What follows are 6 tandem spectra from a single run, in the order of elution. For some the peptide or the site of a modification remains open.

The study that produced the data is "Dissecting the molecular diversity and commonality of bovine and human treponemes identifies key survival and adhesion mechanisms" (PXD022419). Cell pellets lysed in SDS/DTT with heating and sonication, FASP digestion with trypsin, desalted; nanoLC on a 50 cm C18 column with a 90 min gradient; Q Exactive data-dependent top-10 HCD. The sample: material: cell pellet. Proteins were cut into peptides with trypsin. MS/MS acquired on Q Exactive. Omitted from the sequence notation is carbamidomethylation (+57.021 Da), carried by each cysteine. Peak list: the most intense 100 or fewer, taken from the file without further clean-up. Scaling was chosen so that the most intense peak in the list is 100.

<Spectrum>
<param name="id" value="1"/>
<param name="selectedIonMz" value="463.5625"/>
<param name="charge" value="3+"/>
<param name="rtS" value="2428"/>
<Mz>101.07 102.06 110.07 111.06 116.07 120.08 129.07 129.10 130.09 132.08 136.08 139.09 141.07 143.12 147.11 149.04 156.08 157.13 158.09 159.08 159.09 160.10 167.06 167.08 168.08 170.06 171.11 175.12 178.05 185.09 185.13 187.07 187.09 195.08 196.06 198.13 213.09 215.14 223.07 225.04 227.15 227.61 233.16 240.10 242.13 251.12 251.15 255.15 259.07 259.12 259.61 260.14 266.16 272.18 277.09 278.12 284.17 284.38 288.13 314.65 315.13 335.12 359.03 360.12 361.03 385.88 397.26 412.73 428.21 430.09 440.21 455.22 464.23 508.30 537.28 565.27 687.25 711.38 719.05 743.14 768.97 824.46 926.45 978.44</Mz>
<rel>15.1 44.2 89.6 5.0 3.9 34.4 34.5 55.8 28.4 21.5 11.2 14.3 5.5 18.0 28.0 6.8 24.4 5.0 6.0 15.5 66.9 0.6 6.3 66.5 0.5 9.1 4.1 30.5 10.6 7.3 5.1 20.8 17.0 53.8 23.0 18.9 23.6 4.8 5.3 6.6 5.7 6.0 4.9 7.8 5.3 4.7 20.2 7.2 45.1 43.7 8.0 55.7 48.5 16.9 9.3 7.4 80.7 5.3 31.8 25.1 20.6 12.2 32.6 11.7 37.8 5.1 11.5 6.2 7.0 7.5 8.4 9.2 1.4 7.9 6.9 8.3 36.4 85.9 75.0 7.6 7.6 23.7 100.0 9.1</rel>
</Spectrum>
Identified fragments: no ion series assigned
What it could be: none found
Precursor neutral mass: 1387.666 Da

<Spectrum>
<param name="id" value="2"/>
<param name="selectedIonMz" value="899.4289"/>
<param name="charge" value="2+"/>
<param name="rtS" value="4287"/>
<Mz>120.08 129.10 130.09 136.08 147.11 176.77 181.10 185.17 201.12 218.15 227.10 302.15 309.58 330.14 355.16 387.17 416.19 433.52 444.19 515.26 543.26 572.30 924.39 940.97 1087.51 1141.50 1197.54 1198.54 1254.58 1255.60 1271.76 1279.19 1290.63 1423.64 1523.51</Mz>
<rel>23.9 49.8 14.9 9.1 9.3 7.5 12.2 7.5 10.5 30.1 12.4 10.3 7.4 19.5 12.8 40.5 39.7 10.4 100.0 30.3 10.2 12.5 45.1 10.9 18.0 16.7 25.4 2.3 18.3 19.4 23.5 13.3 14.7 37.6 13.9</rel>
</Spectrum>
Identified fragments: no ion series assigned
What it could be: none found
Precursor neutral mass: 1796.843 Da

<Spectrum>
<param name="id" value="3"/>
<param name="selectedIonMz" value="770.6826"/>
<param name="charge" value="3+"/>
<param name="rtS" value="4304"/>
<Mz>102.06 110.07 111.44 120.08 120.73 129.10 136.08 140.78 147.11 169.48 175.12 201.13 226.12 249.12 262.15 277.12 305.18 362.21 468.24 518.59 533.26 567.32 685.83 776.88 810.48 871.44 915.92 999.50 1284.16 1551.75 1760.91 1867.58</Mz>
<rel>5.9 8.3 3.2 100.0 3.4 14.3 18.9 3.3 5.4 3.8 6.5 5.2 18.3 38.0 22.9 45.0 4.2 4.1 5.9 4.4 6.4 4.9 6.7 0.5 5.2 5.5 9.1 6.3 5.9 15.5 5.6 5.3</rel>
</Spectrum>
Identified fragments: no ion series assigned
What it could be: unidentified
Precursor neutral mass: 2309.026 Da

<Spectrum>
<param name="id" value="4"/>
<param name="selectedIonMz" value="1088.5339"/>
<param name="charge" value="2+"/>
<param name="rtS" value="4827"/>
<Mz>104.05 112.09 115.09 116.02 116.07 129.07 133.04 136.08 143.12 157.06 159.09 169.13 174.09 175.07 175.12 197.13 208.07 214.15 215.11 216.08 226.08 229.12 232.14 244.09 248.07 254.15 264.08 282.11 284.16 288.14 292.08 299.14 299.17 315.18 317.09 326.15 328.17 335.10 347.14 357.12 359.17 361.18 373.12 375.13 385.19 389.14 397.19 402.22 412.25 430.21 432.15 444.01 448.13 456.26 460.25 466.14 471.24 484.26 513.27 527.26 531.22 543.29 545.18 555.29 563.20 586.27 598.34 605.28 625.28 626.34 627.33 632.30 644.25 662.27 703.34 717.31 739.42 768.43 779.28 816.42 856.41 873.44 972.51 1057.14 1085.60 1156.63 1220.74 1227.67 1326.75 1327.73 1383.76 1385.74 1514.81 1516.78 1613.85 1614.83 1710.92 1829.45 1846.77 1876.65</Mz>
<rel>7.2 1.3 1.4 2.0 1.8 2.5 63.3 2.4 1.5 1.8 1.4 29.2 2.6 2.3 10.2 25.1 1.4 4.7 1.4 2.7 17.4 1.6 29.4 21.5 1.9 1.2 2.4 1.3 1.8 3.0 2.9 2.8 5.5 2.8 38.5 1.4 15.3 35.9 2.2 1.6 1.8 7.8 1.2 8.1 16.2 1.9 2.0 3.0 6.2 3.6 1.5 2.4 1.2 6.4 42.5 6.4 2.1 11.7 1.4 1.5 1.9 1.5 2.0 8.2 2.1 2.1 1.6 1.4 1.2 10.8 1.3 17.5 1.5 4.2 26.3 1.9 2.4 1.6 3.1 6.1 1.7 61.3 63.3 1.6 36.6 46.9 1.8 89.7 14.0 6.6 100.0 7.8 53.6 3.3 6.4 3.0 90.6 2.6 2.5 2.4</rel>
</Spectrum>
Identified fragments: 104.05 immonium M, 112.09 immonium R-NH3, 129.07 internal AG, 133.04 immonium C(cam), 157.06 b2-H2O, 169.13 internal PV-CO, 175.07 b2, 175.12 y1, 197.13 internal PV, 215.11 y2-NH3, 229.12 internal VE, 232.14 y2, 244.09 internal AGD, 248.07 internal SC, 264.08 internal CM-CO, 288.14 internal VMG, 292.08 internal CM, 299.17 internal GVAA, 317.09 b3-H2O, 328.17 internal MPV, 335.10 b3, 361.18 y3, 385.19 internal PVMG, 448.13 b4-H2O, 460.25 y4, 466.14 b4, 484.26 internal PVMGV, 545.18 b5-H2O, 555.29 internal PVMGVA, 563.20 b5, 632.30 y6, 644.25 b6-H2O, 662.27 b6, 703.34 y7, 816.42 y8, 856.41 y9-NH3, 873.44 y9, 972.51 y10, 1085.60 y11, 1156.63 y12, 1227.67 y13, 1326.75 y14, 1383.76 y15, 1514.81 y16, 1710.92 y18
What it could be: {"SSCMPVMGVAAIVGLAGDVEGR": "99%"}
Precursor neutral mass: 2175.053 Da

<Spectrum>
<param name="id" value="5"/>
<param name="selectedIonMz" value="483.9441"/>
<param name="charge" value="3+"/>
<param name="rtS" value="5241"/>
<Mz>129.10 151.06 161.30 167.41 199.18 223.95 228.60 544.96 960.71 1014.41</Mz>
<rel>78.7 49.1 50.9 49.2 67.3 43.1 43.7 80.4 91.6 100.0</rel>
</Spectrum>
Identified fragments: no ion series assigned
What it could be: none found
Precursor neutral mass: 1448.810 Da

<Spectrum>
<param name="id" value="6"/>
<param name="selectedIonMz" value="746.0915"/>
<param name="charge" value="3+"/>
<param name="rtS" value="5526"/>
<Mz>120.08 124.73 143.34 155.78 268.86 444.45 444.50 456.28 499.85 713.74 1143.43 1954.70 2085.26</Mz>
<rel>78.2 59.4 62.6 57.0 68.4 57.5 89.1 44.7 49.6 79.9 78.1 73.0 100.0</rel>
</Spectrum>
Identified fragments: no ion series assigned
What it could be: not identified
Precursor neutral mass: 2235.253 Da